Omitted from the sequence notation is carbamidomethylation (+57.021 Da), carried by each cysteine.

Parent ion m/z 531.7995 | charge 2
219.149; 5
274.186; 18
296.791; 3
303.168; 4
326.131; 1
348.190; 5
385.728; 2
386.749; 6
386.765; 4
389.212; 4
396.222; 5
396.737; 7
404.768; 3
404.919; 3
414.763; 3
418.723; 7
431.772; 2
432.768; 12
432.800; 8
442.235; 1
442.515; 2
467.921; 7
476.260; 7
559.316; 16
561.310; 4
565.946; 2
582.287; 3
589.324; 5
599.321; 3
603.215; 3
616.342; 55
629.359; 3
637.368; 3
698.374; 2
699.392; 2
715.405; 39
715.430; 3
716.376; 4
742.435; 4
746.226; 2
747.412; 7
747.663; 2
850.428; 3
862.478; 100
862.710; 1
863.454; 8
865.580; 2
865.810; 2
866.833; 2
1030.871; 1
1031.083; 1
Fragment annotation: 274.186 is y2 | 389.212 is y3 | 559.316 is y5 | 616.342 is y6 | 715.405 is y7 | 862.478 is y8 | 348.190 is b3 | 599.321 is y6-NH3 | 698.374 is y7-NH3
Peptide call: TVFVGGIDVR
Match confidence: confident
Alternatives: none in contention
Chemical formula: C48H79N13O14 | Intensity explained: 60% | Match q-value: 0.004 | Organism: Mus musculus | Measured neutral mass: 1061.584 Da

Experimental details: Sample organism: Mus musculus. The sample: method: nanoLC-MS/MS, timsTOF Pro. The proteins had been digested by trypsin.